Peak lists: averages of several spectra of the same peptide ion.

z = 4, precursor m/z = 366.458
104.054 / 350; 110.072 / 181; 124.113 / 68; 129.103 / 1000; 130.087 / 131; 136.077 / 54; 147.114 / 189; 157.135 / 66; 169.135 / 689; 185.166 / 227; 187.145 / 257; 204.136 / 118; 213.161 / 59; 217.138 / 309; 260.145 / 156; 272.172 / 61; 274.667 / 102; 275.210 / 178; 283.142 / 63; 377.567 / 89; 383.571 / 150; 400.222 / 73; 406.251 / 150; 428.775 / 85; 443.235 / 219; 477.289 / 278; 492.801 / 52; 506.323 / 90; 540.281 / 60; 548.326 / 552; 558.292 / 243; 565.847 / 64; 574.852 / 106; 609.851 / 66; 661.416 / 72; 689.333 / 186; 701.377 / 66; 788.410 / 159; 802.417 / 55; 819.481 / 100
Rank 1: LMGDKVSAIAAMKK, 99%
Theoretical neutral mass: 1461.8047 Da | Backbone bonds with an ion: 8 of 13 | From protein: Biotin carboxylase (accC, P24182) | Residues: 112-125 | Taxon: Escherichia coli | Order not fixed by the main ion series: L1-M2, G3-V6, S7-A8
Annotated peaks:
104.054 / 350 (immonium M); 110.072 / 181 (?); 124.113 / 68 (?); 129.103 / 1000 (y1-H2O+); 130.087 / 131 (y1-NH3+); 136.077 / 54 (?); 147.114 / 189 (y1+); 157.135 / 66 (?); 169.135 / 689 (?); 185.166 / 227 (?); 187.145 / 257 (?); 204.136 / 118 (?); 213.161 / 59 (?); 217.138 / 309 (a2+); 260.145 / 156 (?); 272.172 / 61 (?); 274.667 / 102 (y5++); 275.210 / 178 (y2+); 283.142 / 63 (?); 377.567 / 89 (?); 383.571 / 150 (?); 400.222 / 73 (int(GDKV)); 406.251 / 150 (y3+); 428.775 / 85 (?); 443.235 / 219 (?); 477.289 / 278 (y4+); 492.801 / 52 (?); 506.323 / 90 (?); 540.281 / 60 (?); 548.326 / 552 (y5+); 558.292 / 243 (?); 565.847 / 64 (?); 574.852 / 106 (?); 609.851 / 66 (y12++); 661.416 / 72 (y6+); 689.333 / 186 (?); 701.377 / 66 (?); 788.410 / 159 (?); 802.417 / 55 (b8+); 819.481 / 100 (y8+)

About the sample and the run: The sample under study is from Escherichia coli. How were the ions fragmented? By HCD.